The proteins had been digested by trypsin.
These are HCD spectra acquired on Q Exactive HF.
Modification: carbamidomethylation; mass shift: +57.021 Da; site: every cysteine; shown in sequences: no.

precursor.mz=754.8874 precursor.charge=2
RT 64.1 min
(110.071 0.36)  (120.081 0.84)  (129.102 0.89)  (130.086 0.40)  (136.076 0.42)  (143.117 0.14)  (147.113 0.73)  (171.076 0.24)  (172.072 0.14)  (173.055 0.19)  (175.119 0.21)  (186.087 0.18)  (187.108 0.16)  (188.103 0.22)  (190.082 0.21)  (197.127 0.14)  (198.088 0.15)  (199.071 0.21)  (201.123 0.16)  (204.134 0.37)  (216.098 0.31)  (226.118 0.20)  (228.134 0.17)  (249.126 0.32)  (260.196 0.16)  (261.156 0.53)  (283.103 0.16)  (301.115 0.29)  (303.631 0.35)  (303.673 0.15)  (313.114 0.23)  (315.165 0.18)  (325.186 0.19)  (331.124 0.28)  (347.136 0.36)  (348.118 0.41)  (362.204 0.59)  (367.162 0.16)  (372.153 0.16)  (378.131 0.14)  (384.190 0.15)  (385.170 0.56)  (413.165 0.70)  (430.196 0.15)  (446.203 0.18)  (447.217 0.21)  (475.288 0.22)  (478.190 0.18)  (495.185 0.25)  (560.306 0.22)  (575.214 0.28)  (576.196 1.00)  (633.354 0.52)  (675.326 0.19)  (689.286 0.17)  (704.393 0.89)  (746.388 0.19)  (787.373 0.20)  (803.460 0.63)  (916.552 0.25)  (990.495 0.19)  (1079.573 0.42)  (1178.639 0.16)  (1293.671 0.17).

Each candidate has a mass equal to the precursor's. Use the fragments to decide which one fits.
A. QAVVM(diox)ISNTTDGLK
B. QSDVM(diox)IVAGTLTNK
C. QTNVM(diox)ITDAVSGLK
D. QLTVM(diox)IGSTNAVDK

The answer is B. Series b and y, matched ions: 2 for A, 14 for B, 2 for C and 1 for D.

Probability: 90%
Peak labels:
  129.102 y1-H2O
  130.086 y1-NH3
  147.113 y1
  188.103 a2
  198.088 b2-H2O
  199.071 b2-NH3
  216.098 b2
  228.134 int VAG
  261.156 y2
  313.114 b3-H2O
  331.124 b3
  362.204 y3
  378.131 int DVM(diox)
  413.165 b4-NH3
  430.196 b4
  475.288 y4
  575.214 b5-H2O
  576.196 b5-NH3
  633.354 y6
  689.286 b6-NH3
  704.393 y7
  787.373 b7-H2O
  803.460 y8
  916.552 y9
  1079.573 y10
  1178.639 y11
  1293.671 y12